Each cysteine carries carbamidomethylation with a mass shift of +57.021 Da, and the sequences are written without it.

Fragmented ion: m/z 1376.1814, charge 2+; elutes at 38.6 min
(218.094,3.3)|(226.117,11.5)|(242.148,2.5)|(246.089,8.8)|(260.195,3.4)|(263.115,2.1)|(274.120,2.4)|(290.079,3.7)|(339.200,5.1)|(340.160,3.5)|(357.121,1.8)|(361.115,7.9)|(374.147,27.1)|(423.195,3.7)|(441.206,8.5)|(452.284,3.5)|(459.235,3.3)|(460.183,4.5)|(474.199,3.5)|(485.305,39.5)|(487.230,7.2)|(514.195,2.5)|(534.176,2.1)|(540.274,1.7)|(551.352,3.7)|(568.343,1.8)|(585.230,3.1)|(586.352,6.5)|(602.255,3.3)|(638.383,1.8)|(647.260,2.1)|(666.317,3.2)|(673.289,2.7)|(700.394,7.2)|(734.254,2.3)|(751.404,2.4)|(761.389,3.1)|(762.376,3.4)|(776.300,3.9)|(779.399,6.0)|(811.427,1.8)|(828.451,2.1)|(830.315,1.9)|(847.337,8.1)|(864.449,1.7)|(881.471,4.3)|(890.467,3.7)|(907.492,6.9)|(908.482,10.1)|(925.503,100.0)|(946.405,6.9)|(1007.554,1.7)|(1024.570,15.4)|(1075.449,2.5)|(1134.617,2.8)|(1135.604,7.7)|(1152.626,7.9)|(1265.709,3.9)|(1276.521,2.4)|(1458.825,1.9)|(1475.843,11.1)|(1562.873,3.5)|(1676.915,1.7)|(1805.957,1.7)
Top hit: (carb)-MAQICEAVENSPLIQVPQNTPQIK
P(correct): 85%
Modifications: carbamylation on the N-terminus; Molecular formula: C117H195N33O39S2; Theoretical neutral mass: 2750.3731 Da; Share of listed intensity explained: 88%; Cleavages seen: 19 of 23; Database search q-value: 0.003; Taxon: Flavobacterium johnsoniae; Measured neutral mass: 2750.348 Da; Residues the ladder does not order: M1-A2, P12-L13, P21-Q22, I23-K24
Assigned peaks:
ion	m/z
y8	925.503
y4	485.305
b3	374.147
y9	1024.570
int. PQ	226.117
y13	1475.843
y8-NH3	908.482
b2	246.089
int. PQNT	441.206
b7	847.337
int. CEA	361.115
y10	1152.626
y10-NH3	1135.604
b4	487.230
y6	700.394
y8-H2O	907.492
b8	946.405
y5	586.352
int. PQI	339.200
int. CEAV	460.183
y11	1265.709
b6	776.300
int. CE	290.079
int. PLIQV	551.352
y14	1562.873
int. PQN	340.160
int. ICEA	474.199
int. PLIQ	452.284
y2	260.195
a4	459.235
a2	218.094
int. PQNTPQ	666.317
y10-H2O	1134.617
int. QI	242.148
b9	1075.449
int. IC	274.120
b11	1276.521
y7	828.451
b5	647.260
y13-NH3	1458.825
b7-NH3	830.315
y5-H2O	568.343
b3-NH3	357.121
y7-NH3	811.427
y9-NH3	1007.554
y15	1676.915
y16	1805.957

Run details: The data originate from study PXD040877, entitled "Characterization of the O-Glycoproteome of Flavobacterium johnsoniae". Source organism: Flavobacterium johnsoniae UW101. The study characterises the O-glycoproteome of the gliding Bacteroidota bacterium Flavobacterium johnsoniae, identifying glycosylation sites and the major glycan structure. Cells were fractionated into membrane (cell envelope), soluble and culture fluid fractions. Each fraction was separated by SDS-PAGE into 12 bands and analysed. Conditions of this sample: strain: UW101; material: soluble fraction; extract: SDS-PAGE gel bands, trypsin digest. Digest: trypsin. Instrument for these spectra: Orbitrap Fusion Lumos.